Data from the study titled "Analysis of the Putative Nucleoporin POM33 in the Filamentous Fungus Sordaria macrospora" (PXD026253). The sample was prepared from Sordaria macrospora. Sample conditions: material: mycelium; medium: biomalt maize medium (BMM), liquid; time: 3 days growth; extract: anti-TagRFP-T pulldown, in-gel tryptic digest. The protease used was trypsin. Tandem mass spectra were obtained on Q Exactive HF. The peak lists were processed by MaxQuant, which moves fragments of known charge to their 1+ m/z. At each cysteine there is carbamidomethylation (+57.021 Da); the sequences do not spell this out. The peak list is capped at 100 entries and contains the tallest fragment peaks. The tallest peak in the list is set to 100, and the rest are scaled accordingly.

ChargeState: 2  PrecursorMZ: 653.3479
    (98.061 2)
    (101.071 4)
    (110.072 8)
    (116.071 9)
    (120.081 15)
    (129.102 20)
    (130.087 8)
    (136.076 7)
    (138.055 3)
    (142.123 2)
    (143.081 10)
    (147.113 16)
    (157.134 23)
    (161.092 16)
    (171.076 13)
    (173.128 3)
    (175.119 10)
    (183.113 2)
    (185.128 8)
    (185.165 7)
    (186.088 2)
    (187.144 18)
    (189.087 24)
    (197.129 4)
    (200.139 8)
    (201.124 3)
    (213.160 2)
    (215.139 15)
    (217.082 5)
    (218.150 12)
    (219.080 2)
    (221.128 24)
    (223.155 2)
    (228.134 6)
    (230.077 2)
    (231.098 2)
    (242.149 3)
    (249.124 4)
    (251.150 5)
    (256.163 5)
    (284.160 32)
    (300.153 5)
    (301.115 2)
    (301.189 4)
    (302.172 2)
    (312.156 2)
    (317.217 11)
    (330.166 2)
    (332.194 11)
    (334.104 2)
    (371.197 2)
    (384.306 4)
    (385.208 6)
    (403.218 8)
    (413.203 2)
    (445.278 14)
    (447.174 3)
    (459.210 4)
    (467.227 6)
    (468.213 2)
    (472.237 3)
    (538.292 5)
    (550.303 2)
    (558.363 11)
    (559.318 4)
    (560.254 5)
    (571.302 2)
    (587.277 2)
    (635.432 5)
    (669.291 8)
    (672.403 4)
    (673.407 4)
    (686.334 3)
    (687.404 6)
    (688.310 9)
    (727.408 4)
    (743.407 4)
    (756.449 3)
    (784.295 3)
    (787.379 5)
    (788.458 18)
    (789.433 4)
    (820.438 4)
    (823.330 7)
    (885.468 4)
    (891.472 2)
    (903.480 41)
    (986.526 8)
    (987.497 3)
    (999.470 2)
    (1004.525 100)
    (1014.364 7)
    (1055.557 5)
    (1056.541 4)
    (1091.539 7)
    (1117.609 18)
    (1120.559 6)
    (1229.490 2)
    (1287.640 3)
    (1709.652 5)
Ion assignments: 147.113: y1, 218.150: y2, 317.217: y3, 445.278: y4, 558.363: y5, 687.404: y6, 788.458: y7, 903.480: y8, 1004.525: y9, 1117.609: y10, 189.087: b2, 302.172: b3, 403.218: b4, 129.102: y1-H2O, 130.087: y1-NH3, 200.139: y2-H2O, 201.124: y2-NH3, 885.468: y8-H2O, 986.526: y9-H2O, 987.497: y9-NH3, 550.303: y10-H2O 2+, 171.076: b2-H2O, 284.160: b3-H2O, 385.208: b4-H2O, 161.092: a2, 187.144: int(TI-CO), 197.129: int(TI-H2O), 215.139: int(TI), 217.082: int(TD), 228.134: int(QV), 231.098: int(TE), 242.149: int(LQ), 312.156: int(ITD-H2O), 330.166: int(ITD), 447.174: int(TDTE), 459.210: int(DTEL), 472.237: int(TELQ), 101.071: Q immonium
Sequence: STITDTELQVAK, probability 0.99
PTMs: none
Molecular formula: C55H96N14O22
Theoretical neutral mass: 1304.6824 Da
Precursor mass error: -0.9 ppm
Intensity explained: 59%
Source protein: Calcofluor white hypersensitive protein (SMACR_08550, A0A8S9A4L3)
Residues: 895-906
Taxon: Sordaria macrospora